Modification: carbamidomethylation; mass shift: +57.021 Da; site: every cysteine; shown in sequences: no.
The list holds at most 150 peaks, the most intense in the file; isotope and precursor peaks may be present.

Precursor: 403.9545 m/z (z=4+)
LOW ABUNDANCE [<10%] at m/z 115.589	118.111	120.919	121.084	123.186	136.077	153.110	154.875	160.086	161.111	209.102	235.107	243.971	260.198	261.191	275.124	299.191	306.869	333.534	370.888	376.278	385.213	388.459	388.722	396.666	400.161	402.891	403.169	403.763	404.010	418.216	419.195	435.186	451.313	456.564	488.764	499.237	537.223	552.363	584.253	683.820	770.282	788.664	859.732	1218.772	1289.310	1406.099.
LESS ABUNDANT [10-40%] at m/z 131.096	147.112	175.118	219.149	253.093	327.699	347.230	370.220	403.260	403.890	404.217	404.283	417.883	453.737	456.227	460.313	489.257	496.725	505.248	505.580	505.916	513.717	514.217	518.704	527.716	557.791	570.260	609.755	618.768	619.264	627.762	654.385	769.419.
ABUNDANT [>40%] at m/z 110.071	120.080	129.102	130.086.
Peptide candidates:
- VFDHHAHDGHISLK [99%]
Mods: none
Chemical formula: C72H105N23O20
Error: -1.1 ppm
Matched intensity: 56%
Backbone bonds with an ion: 13 of 13
Neutral mass: 1611.789 Da
Interpreted peaks: 147.112 (y1) | 260.198 (y2) | 347.230 (y3) | 460.313 (y4) | 299.191 (y5²⁺) | 654.385 (y6) | 327.699 (y6²⁺) | 769.419 (y7) | 385.213 (y7²⁺) | 453.737 (y8²⁺) | 489.257 (y9²⁺) | 557.791 (y10²⁺) | 417.883 (y11³⁺) | 456.227 (y12³⁺) | 505.248 (y13³⁺) | 499.237 (b4) | 129.102 (y1-H2O) | 130.086 (y1-NH3) | 219.149 (a2) | 209.102 (int(HA)) | 253.093 (int(DH)) | 275.124 (int(HH)) | 400.161 (int(FDH)) | 537.223 (int(FDHH)) | 110.071 (immonium H) | 120.080 (immonium F) | 121.084 (immonium F iso1) | 418.216 (y11³⁺ iso1) | 456.564 (y12³⁺ iso1) | 505.580 (y13³⁺ iso1) | 505.916 (y13³⁺ iso2)

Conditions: Sample conditions: organism: Phaeodactylum tricornutum; material: cells. Enzymatic digestion was performed using trypsin. Instrument of acquisition: LTQ Orbitrap Velos.